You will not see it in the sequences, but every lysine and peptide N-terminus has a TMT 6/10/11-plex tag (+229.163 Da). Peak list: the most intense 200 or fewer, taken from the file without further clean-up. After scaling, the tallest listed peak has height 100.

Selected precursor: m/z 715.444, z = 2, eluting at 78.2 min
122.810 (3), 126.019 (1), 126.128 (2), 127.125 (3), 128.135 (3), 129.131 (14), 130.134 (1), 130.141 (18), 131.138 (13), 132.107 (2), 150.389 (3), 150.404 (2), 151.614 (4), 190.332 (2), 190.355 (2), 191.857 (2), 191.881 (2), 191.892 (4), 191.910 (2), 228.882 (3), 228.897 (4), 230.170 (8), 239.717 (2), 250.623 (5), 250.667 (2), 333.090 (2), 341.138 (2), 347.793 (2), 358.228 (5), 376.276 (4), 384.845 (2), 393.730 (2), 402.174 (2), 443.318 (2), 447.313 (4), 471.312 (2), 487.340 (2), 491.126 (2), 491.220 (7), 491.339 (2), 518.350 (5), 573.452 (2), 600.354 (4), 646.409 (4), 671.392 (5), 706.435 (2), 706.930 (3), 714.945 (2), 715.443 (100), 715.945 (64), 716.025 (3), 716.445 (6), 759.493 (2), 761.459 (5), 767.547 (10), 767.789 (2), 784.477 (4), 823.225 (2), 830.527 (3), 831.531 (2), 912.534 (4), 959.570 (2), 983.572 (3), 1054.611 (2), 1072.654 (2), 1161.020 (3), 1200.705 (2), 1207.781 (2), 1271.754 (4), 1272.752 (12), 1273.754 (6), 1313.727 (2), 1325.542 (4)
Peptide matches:
1) QLEAIQAAK (prob. 99%)
Share of listed intensity explained: 70%; Bonds covered: 8 of 8; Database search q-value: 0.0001; Observed mass: 1428.873 Da; Residues whose order the peaks leave open: none
Assignments:
y1 +K	376.276
y2 +A	447.313
y3 +A	518.350
y4 +Q	646.409
y5 +I	759.493
y6 +A	830.527
y7 +E	959.570
y8 +L	1072.654
b1 +Q	358.228
b2 +L	471.312
b3 +E	600.354
b4 +A	671.392
b5 +I	784.477
b6 +Q	912.534
b7 +A	983.572
b8 +A	1054.611
a2	443.318
p-H2O++	706.435
p-NH3++	706.930
p++	715.443
intact tag	230.170
reporter	126.128
reporter	127.125
reporter	128.135
reporter	129.131
reporter	130.134
reporter	130.141
reporter	131.138
p++ isotope	715.945
p++ 2nd isotope	716.445
y6 isotope	831.531

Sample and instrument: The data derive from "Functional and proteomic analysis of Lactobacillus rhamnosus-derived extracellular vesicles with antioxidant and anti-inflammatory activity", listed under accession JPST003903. The sample originates from Lacticaseibacillus rhamnosus. Sample details: strain: BS-Pro-8 (KCTC 15876BP); material: bacterial vesicles (extracellular vesicles and cell-derived vesicles, pooled); method: TMT 6-plex, nano-LC C18, Orbitrap Exploris 480; tmt channels: extracellular vesicles and cell-derived vesicles. Enzyme: trypsin. Peptide fragmentation: HCD.